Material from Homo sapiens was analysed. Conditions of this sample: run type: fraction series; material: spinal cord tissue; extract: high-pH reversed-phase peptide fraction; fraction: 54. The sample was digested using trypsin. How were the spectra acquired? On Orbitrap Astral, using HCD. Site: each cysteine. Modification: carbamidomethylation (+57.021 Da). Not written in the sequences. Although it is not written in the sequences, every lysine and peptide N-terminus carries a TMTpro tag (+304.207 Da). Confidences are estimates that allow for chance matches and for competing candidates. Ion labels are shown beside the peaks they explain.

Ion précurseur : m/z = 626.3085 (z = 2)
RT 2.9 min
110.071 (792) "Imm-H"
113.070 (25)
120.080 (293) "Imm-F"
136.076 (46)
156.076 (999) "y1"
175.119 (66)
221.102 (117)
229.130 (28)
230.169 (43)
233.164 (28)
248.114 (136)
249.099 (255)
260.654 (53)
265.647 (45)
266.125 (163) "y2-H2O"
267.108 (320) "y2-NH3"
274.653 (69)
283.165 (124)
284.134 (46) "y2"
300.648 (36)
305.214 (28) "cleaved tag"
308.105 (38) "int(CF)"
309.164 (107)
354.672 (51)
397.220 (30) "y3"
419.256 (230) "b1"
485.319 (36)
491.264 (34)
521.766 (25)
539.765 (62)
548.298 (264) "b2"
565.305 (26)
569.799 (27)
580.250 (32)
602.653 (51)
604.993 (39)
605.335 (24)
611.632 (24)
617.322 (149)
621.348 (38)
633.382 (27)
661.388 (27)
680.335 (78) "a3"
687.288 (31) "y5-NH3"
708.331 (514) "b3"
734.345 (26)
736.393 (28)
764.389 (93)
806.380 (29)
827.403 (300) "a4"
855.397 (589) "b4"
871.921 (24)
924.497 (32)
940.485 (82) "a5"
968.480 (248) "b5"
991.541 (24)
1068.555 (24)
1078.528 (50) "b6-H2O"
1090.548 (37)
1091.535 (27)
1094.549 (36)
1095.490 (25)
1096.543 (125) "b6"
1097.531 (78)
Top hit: NECFLQH [0.99]
PTMs: only the fixed ones
Intensity explained: 69%
Cleavages seen: 6 of 6
From protein: Albumin (ALB, P02768)
Location: 123-129
Observed mass: 1250.602 Da
Termini: one end was not made by the enzyme
Order not shown by the fragments: none